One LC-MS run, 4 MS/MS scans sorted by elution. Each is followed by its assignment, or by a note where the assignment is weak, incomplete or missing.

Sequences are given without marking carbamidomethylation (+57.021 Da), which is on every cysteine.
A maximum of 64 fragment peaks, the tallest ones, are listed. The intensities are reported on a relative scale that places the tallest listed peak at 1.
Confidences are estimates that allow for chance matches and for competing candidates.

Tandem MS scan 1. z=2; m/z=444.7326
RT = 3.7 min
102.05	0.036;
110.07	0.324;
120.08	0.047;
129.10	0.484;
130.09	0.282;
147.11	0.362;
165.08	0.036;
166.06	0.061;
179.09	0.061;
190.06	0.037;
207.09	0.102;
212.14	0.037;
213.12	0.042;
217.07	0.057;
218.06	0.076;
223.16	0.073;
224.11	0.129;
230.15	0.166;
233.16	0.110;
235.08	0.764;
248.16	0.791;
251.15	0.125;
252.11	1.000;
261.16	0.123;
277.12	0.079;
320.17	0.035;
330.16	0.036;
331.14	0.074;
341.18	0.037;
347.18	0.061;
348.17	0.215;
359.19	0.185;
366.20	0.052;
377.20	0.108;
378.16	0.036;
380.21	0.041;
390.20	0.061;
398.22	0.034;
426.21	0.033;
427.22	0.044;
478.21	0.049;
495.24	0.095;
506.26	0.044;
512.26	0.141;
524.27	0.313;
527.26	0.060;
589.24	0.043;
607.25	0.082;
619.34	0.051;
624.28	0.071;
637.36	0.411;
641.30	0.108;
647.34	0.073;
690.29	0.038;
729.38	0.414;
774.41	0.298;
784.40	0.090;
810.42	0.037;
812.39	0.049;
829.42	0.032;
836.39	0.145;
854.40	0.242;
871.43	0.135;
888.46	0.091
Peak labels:
y1 +K	147.11
y2 +T	248.16
y3 +E	377.20
y4 +F	524.27
y6 +IH	774.41
b4	512.26
b5 +E	641.30
y1-H2O	129.10
y1-NH3	130.09
y2-H2O	230.15
y3-H2O	359.19
y4-H2O	506.26
b3-H2O	347.18
b3-NH3	348.17
b4-NH3	495.24
b5-NH3	624.28
precursor	888.46
IHF internal	398.22
IHFE internal	527.26
imm. E	102.05
imm. H	110.07
imm. F	120.08
Proposed sequence: NIHFETK
Posterior probability: 0.50
Other candidates: other, 0.50

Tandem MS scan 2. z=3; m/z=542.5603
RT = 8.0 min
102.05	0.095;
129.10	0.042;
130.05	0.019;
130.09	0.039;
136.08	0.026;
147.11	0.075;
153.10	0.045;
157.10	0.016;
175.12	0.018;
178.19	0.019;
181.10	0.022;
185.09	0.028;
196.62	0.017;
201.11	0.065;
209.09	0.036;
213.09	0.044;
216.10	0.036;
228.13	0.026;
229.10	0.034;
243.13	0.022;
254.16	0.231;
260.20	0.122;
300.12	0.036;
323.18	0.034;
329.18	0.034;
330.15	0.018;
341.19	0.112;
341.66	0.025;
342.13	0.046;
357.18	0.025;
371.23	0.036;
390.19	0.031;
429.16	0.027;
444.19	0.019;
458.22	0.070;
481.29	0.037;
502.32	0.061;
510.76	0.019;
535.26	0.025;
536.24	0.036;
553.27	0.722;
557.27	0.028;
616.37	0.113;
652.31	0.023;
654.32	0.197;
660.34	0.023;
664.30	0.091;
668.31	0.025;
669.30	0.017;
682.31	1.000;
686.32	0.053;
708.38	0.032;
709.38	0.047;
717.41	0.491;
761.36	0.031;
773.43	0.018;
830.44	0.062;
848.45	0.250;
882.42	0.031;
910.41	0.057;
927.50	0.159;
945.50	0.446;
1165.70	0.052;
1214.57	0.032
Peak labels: nothing assigned
Proposed sequence: unassigned

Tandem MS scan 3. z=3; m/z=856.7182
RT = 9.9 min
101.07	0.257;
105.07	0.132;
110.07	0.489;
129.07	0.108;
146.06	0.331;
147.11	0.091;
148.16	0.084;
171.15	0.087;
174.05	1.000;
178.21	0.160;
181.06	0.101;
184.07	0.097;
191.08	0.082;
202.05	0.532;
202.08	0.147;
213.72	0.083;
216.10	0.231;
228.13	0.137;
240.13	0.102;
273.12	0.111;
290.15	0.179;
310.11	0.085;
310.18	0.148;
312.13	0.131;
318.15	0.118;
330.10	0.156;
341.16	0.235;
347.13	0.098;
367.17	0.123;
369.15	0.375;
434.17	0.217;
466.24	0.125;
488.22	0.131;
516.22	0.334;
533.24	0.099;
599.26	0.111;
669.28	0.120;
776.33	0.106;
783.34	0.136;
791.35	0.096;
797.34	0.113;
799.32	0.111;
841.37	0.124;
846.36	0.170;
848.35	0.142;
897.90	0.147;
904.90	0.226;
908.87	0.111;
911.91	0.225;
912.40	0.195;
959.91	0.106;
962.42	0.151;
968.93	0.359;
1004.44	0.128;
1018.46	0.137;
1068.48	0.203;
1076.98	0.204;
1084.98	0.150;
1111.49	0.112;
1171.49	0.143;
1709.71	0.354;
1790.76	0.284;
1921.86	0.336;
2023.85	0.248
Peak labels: nothing assigned
Proposed sequence: no peptide assigned

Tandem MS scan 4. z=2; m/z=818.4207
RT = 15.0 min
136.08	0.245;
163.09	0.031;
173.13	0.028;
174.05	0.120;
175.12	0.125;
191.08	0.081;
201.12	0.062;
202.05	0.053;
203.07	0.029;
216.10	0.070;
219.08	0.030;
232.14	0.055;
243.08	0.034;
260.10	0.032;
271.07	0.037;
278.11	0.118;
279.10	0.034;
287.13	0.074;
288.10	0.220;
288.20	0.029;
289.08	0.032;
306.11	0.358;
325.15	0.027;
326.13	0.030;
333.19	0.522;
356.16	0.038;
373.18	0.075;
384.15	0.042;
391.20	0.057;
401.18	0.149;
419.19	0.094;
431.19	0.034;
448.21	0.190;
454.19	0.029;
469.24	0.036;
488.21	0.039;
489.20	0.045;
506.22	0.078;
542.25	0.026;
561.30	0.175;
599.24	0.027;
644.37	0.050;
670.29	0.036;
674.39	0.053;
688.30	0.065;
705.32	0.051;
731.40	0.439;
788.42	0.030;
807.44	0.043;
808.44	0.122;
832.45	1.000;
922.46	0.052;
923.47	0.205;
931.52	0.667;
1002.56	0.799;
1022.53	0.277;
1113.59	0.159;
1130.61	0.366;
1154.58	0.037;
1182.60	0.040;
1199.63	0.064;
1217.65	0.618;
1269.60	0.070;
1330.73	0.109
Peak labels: nothing assigned
Proposed sequence: unassigned

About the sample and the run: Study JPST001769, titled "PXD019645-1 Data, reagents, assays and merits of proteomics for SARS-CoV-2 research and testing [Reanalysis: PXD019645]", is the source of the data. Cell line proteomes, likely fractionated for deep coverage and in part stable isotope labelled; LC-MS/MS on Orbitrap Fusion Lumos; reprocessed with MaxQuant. Protease: trypsin. Tandem mass spectra were obtained on Orbitrap Fusion Lumos.